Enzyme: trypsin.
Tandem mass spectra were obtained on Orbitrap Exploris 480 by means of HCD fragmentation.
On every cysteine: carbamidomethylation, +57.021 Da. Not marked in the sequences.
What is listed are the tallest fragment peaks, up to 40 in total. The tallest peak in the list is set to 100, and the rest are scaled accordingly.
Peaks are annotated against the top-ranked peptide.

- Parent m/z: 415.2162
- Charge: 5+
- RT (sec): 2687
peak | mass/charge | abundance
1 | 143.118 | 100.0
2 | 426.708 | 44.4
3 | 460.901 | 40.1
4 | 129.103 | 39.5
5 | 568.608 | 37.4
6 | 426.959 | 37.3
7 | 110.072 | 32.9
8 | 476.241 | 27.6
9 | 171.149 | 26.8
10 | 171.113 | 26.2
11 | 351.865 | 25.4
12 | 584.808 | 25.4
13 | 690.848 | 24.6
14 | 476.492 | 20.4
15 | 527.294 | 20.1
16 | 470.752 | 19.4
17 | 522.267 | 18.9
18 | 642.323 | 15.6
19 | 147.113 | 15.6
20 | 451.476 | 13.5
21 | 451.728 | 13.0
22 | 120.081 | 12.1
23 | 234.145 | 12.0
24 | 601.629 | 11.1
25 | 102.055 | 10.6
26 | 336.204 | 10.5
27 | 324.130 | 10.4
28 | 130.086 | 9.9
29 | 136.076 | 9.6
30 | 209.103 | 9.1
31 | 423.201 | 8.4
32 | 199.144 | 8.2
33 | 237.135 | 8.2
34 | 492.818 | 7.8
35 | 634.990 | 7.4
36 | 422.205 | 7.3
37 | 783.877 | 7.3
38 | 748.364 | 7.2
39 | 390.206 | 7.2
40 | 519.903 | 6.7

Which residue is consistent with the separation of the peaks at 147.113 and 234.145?
A difference of 87.032 is observed; it matches serine (S), residue mass 87.032.

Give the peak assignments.
147.113 (y1), 234.145 (y2), 470.752 (y9++), 527.294 (y10++), 351.865 (y10+++), 584.808 (y11++), 390.206 (y11+++), 642.323 (y12++), 690.848 (y13++), 460.901 (y13+++), 748.364 (y14++), 783.877 (y15++), 568.608 (y16+++), 601.629 (y17+++), 171.113 (b2), 129.103 (y1-H2O), 130.086 (y1-NH3), 143.118 (a2), 171.149 (int VV-CO), 199.144 (int VV), 209.103 (int HA), 237.135 (int VH), 324.130 (int HAD), 336.204 (int VVH), 423.201 (int VHAD), 102.055 (immonium E), 110.072 (immonium H)

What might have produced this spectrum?
AVVVHADPDDLGRGGHELSK
Reliability: 0.99

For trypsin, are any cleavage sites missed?
Missed after R13; count 1.

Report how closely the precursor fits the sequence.
The theoretical value, m/z 415.2162, yields a relative error of 0.0 ppm.